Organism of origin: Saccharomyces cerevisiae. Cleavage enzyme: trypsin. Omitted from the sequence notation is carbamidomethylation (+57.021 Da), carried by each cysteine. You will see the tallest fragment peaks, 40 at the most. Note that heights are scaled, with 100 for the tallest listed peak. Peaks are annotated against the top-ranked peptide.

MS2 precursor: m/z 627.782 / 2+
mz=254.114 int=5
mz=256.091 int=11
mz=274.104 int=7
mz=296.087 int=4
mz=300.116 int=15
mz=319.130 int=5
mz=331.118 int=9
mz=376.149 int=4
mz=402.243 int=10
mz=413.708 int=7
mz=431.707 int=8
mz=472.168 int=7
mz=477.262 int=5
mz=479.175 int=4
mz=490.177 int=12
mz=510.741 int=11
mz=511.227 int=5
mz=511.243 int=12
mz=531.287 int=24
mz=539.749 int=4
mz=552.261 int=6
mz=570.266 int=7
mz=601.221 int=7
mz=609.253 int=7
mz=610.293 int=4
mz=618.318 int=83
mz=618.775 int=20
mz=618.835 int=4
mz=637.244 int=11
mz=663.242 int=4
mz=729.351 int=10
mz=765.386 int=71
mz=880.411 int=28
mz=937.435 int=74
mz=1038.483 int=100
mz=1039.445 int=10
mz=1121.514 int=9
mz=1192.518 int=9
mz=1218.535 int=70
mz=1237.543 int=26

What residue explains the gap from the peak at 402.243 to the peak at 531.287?
A difference of 129.044 is observed; it matches glutamate (E), residue mass 129.043.

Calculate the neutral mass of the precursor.
Neutral mass: 1253.549 Da; formula: (m/z − 1.00728) × 2.

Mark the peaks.
internal TGD-H2O = 256.091, internal TGD = 274.104, b3-H2O = 300.116, y3 = 402.243, y7-H2O++ = 431.707, b5-H2O = 472.168, internal DFSE = 479.175, b5 = 490.177, y9-H2O++ = 510.741, y9-NH3++ = 511.227, y9-H2O++ isotope = 511.243, y4 = 531.287, y10++ = 570.266, a6 = 609.253, y5 = 618.318, p-H2O++ = 618.775, b6 = 637.244, y6 = 765.386, y7 = 880.411, y8 = 937.435, y9 = 1038.483, y10-H2O = 1121.514

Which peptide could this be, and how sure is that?
DTTGDFSENIR
Match confidence: almost certain, 99%

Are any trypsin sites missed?
Zero.